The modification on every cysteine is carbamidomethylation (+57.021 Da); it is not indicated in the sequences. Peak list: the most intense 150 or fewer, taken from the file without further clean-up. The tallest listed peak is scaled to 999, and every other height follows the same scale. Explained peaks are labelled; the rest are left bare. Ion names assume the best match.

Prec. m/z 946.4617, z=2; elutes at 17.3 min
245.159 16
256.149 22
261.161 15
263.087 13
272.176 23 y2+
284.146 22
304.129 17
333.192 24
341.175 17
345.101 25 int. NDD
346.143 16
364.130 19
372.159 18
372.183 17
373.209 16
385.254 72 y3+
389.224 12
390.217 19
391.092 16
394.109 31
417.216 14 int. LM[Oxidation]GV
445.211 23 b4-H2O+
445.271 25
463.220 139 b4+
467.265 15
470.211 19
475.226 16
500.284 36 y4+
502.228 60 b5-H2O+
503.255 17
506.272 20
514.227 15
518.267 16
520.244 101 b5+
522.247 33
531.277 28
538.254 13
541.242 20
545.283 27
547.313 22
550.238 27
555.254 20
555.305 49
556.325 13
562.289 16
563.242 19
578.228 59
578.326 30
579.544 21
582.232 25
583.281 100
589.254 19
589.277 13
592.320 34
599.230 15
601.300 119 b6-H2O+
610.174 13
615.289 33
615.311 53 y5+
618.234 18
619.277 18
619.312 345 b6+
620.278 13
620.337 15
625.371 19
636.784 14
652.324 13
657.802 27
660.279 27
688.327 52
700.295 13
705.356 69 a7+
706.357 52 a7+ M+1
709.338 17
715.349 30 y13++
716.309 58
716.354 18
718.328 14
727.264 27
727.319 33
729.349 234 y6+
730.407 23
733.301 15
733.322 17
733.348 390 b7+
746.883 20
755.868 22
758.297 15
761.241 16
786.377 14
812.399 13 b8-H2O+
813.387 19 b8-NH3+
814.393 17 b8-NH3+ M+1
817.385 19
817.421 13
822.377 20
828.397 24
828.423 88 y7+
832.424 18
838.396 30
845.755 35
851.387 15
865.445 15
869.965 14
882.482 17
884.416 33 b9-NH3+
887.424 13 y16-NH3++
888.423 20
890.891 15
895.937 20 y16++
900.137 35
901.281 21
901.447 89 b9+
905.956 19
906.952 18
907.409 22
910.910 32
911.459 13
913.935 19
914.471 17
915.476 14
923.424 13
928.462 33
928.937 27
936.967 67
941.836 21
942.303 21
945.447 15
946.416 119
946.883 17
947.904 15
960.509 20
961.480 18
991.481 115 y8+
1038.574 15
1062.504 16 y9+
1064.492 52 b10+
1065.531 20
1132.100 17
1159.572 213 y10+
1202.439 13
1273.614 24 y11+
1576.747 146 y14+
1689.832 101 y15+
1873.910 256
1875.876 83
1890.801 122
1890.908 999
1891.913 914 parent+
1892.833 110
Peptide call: TTLM[Oxidation]GVNPAYVNDDLPR
Confidence: confident
Next best: none
Elemental formula: C81H130N22O28S; Calculated mass: 1890.9146 Da; Mass error: -3.0 ppm; Order not shown by the fragments: P16-R17

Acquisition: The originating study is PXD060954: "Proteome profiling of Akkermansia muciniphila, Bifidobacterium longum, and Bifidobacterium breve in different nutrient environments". Source organism: Akkermansia muciniphila ATCC BAA-835. Sample details: strain: ATCC BAA-835; treatment: monoculture; medium: BHI base medium; material: cell pellet; time: 24 h. Protease: trypsin. The spectra were recorded on timsTOF Pro.